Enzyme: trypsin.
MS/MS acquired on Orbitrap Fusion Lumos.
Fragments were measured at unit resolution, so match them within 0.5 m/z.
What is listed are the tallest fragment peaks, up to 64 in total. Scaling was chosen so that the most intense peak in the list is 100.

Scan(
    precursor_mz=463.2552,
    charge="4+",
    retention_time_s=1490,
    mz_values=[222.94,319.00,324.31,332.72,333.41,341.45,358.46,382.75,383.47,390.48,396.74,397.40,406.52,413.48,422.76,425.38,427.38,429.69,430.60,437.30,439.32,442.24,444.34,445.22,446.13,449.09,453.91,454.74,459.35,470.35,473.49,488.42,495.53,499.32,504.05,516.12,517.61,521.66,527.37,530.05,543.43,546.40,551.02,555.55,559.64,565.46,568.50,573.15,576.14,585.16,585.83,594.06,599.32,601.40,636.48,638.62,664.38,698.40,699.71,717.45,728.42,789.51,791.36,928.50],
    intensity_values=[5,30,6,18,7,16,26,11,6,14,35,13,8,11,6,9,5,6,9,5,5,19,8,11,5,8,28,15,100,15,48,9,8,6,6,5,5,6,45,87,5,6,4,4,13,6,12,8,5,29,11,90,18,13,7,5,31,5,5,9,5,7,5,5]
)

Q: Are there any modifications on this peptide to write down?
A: The answer is no.

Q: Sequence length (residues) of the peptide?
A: It has 16 residues.

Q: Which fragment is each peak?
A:
324.31  b(3)-NH3
332.72  b(6)^2+
358.46  y(6)^2+
422.76  y(7)^2+
427.38  y(3)-NH3
444.34  y(3)
470.35  b(4)
473.49  y(8)^2+
527.37  b(5)
530.05  y(9)^2+
568.50  b(10)^2+
594.06  y(10)^2+
599.32  y(5)-NH3
664.38  b(6)

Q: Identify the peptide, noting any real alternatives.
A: RIAEGHQITEVGDRLR
Est. probability: 99%

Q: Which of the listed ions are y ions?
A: y3, y6, y7, y8, y9 and y10.

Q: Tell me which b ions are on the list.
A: b4, b5, b6 and b10.

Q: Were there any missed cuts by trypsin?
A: Yes; the enzyme missed 2, after R1 and R14.

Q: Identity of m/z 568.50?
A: m/z 568.50 corresponds to b(10)^2+, i.e. the first 10 residues (RIAEGHQITE), charge 2+.